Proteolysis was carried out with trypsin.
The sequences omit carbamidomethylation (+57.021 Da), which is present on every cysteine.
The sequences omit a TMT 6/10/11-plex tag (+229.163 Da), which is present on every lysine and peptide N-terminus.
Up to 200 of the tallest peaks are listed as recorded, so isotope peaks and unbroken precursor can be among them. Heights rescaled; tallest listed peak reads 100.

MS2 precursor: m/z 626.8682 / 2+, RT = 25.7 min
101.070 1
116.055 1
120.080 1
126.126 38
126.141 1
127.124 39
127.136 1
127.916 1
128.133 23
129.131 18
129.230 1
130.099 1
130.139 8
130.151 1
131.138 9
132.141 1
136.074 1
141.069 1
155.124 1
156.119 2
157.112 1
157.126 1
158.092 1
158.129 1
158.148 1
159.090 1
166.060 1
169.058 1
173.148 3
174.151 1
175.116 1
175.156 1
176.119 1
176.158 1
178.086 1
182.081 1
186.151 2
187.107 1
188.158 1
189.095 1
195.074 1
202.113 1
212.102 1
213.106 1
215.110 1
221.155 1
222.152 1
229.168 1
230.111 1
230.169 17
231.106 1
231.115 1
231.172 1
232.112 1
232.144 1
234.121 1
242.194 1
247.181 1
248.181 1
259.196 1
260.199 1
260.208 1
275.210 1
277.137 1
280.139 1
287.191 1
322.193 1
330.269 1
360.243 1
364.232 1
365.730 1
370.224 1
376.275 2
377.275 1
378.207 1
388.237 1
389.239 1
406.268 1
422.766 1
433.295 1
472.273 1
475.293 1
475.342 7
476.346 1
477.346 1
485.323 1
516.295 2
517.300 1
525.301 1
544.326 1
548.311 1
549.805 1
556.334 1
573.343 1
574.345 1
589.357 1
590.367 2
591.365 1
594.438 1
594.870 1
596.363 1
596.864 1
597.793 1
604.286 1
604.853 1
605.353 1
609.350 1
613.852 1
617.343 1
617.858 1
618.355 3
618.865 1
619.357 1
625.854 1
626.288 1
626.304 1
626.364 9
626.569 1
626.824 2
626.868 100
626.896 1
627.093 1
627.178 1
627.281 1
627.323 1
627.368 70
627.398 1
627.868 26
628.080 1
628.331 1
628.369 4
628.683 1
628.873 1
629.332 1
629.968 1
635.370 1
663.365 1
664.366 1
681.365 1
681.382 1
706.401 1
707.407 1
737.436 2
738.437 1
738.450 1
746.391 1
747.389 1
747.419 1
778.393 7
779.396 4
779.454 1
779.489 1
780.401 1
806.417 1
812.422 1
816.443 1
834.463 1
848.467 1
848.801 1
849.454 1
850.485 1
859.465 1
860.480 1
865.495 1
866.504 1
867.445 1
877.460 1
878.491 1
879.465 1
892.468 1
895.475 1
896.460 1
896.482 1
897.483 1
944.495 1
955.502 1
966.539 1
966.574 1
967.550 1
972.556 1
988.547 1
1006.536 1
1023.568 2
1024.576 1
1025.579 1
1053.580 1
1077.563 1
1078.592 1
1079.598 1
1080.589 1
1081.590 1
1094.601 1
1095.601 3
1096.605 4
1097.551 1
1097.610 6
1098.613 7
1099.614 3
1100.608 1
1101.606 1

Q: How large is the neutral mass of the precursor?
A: Computed: 1251.722 Da. Method: (m/z − 1.00728) × 2.

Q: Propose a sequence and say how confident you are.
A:
1. GTQFDVK - firm

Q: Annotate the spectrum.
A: parent²⁺ at 626.868; reporter ion at 127.124; reporter ion at 126.126; reporter ion at 128.133; reporter ion at 129.131; intact tag at 230.169; reporter ion at 131.138; reporter ion at 130.139; b5 at 778.393; y2 at 475.342; b5 isotope at 779.396; parent-NH3²⁺ at 618.355; y4 at 737.436; b3 at 516.295; y3 at 590.367; y1 at 376.275; intact tag isotope at 231.172; b4 at 663.365; parent-H2O²⁺ at 617.858; y2 isotope at 476.346; b1 at 287.191; a1 at 259.196; y5 at 865.495; b6 at 877.460; immonium F at 120.080; a4 at 635.370; y3 isotope at 591.365; reporter ion at 127.136; y6 at 966.539; reporter ion isotope at 132.141; b2 at 388.237; b4 isotope at 664.366; b5 2nd isotope at 780.401; y2 2nd isotope at 477.346; y5-NH3 at 848.467; y3-NH3 at 573.343; a1 isotope at 260.199; a2 at 360.243; b3 isotope at 517.300; immonium Q at 101.070; y6 isotope at 967.550; y4 isotope at 738.437; y1 isotope at 377.275; b2-H2O at 370.224; y5 isotope at 866.504

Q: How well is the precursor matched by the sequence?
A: -0.8 ppm, based on a calculated m/z of 626.8687.

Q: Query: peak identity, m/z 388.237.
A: mz=388.237; ion=b2; description=the first 2 residues (GT), charge 1+